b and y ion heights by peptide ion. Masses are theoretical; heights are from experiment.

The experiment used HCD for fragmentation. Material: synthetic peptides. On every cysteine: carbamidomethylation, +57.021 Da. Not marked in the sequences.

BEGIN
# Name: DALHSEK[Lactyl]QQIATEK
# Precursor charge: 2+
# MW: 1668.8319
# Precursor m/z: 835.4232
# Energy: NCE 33
mass/charge	RelativeIntensity	annotation
147.113	35.0	y1
187.071	15.4	b2
276.155	22.9	y2
300.155	4.2	b3
377.203	54.9	y3
409.224	27.4	y7++
427.206	7.4	b7++
437.214	51.8	b4
448.240	68.8	y4
491.235	15.1	b8++
524.246	22.6	b5
555.265	25.0	b9++
561.324	22.3	y5
611.807	9.6	b10++
653.289	18.7	b6
685.849	83.6	y11++
689.383	11.9	y6
742.391	12.6	y12++
777.910	6.4	y13++
817.441	15.0	y7
853.405	32.5	b7
981.464	40.0	b8
1017.557	25.2	y8
1109.522	56.0	b9
1146.600	30.6	y9
1222.606	27.7	b10
1233.632	100.0	y10
1293.643	18.1	b11
1370.691	25.8	y11
1394.691	4.5	b12
1523.734	4.1	b13
END

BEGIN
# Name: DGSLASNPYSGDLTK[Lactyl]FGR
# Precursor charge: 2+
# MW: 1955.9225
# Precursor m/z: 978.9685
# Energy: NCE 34
mass/charge	RelativeIntensity	annotation
173.056	8.4	b2
175.119	45.2	y1
232.140	10.4	y2
260.088	21.9	b3
373.172	14.4	b4
379.209	12.3	y3
444.209	7.2	b5
680.373	7.9	y5
793.457	16.2	y6
965.505	13.6	y8
1052.537	31.2	y9
1215.600	14.9	y10
1312.653	100.0	y11
1426.696	15.7	y12
1513.728	20.0	y13
END

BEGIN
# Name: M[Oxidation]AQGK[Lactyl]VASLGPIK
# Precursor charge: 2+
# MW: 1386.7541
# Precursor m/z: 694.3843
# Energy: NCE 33
mass/charge	RelativeIntensity	annotation
147.113	100.0	y1
219.080	24.2	b2
260.197	10.8	y2
347.138	33.9	b3
357.250	18.8	y3
414.271	41.7	y4
527.355	13.5	y5
614.387	21.1	y6
685.424	57.2	y7
784.493	49.2	y8
984.609	10.0	y9
1041.630	70.2	y10
1169.689	13.6	y11
END

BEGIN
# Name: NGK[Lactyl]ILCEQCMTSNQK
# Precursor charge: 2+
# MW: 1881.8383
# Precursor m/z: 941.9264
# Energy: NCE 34
mass/charge	RelativeIntensity	annotation
172.072	5.1	b2
372.188	100.0	b3
389.214	6.7	y3
476.246	16.1	y4
485.272	14.1	b4
577.294	10.0	y5
END

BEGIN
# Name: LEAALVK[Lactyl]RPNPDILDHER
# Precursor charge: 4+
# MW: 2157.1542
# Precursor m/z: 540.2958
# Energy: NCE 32
mass/charge	RelativeIntensity	annotation
175.119	36.4	y1
186.087	1.1	y4+++
243.134	83.1	b2
278.627	2.5	y4++
304.162	8.4	y2
314.171	14.2	b3
335.169	8.0	y5++
391.711	1.2	y6++
441.220	47.2	y3
449.225	0.9	y7++
497.284	10.9	b13+++
497.751	25.3	y8++
525.819	1.5	b9++
554.297	31.2	y13+++
556.247	30.8	y4
573.321	9.1	b15+++
582.840	2.2	b10++
591.992	34.0	y14+++
603.299	2.7	y10++
615.671	13.3	y15+++
669.331	41.3	y5
681.350	23.0	y11++
688.880	2.8	b12++
781.408	63.7	y12++
782.416	59.1	y6
797.477	2.4	b7
830.942	100.0	y13++
887.484	39.0	y14++
897.442	6.3	y7
923.003	16.7	y15++
958.521	3.9	y16++
992.529	6.0	b17++
994.495	12.8	y8
1108.538	2.7	y9
1205.591	3.0	y10
END

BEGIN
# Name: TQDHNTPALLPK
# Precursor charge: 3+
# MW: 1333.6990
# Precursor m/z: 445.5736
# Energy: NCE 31
mass/charge	RelativeIntensity	annotation
147.113	100.0	y1
230.114	6.4	b2
241.603	2.5	b4++
244.166	61.6	y2
298.625	8.7	b5++
319.715	25.1	y6++
345.140	0.9	b3
349.149	2.0	b6++
357.250	16.1	y3
370.239	1.3	y7++
433.194	1.2	b8++
470.334	7.6	y4
482.199	1.5	b4
489.736	0.8	b9++
495.790	5.6	y9++
541.371	4.5	y5
553.304	8.9	y10++
596.242	7.4	b5
617.333	2.9	y11++
638.424	17.2	y6
697.290	7.1	b6
739.471	0.9	y7
853.514	3.5	y8
END

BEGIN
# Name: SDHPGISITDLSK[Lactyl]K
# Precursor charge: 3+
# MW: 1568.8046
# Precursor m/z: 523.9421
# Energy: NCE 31
mass/charge	RelativeIntensity	annotation
147.113	55.6	y1
247.603	1.2	b5++
274.176	5.5	y4++
331.690	3.7	y5++
340.125	45.0	b3
347.229	41.8	y2
347.661	11.7	b7++
382.213	18.2	y6++
404.203	3.6	b8++
434.261	100.0	y3
437.178	2.5	b4
438.755	2.2	y7++
454.727	4.4	b9++
494.199	20.2	b5
538.814	0.3	y9++
547.345	76.8	y4
567.324	5.3	y10++
607.283	44.1	b6
615.851	1.3	y11++
662.372	96.5	y5
694.315	73.1	b7
763.420	100.0	y6
807.400	16.2	b8
876.504	2.6	y7
908.447	2.4	b9
963.536	4.9	y8
1023.474	19.1	b10
1133.641	4.9	y10
1136.558	0.4	b11
END

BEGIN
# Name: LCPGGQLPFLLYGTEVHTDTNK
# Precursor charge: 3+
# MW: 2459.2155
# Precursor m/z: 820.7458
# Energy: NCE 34
mass/charge	RelativeIntensity	annotation
131.081	0.5	y2++
147.113	9.7	y1
261.156	9.0	y2
274.122	86.7	b2
358.172	6.3	y6++
362.203	21.4	y3
371.175	0.8	b3
407.706	3.6	y7++
428.196	0.8	b4
477.230	15.8	y4
485.218	1.3	b5
522.751	3.3	y9++
551.262	9.0	y10++
578.278	36.7	y5
613.276	10.6	b6
632.794	12.1	y11++
689.336	6.4	y12++
715.337	68.6	y6
726.360	9.9	b7
745.878	4.0	y13++
814.405	34.2	y7
819.412	2.5	y14++
867.938	25.1	y15++
943.448	19.3	y8
970.482	11.2	b9
1044.496	23.5	y9
1094.058	18.3	y20++
1101.517	97.5	y10
1264.580	100.0	y11
1377.664	51.1	y12
1490.749	19.5	y13
1637.817	8.1	y14
1734.870	71.8	y15
1847.954	3.7	y16
END